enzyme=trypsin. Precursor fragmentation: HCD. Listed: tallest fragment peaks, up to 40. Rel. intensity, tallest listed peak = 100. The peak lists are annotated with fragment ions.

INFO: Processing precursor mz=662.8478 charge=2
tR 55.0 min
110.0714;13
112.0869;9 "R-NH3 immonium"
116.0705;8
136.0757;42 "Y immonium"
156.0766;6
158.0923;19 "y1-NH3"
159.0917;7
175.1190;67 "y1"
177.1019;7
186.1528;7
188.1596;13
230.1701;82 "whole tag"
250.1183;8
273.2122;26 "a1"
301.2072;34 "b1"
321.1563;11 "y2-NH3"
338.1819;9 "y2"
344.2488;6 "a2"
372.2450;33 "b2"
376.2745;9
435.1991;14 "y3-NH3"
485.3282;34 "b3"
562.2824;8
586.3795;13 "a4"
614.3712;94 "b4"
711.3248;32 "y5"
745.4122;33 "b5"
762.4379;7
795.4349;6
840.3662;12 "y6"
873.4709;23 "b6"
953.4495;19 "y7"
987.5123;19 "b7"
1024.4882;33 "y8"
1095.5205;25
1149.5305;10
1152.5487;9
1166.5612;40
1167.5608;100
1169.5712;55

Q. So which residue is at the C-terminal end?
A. R, that is, arginine.

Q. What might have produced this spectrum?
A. {"(tmt)-AALEMQNYR": "99%"}

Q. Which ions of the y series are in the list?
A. y1, y2, y5, y6, y7 and y8.

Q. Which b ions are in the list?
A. b1, b2, b3, b4, b5, b6 and b7.

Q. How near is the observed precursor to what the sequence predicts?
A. theoretical_mz=662.8477; error=+0.2 ppm.

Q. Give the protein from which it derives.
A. Protein Smaug homolog 2 (SAMD4B, Q5PRF9), residues 538 to 546.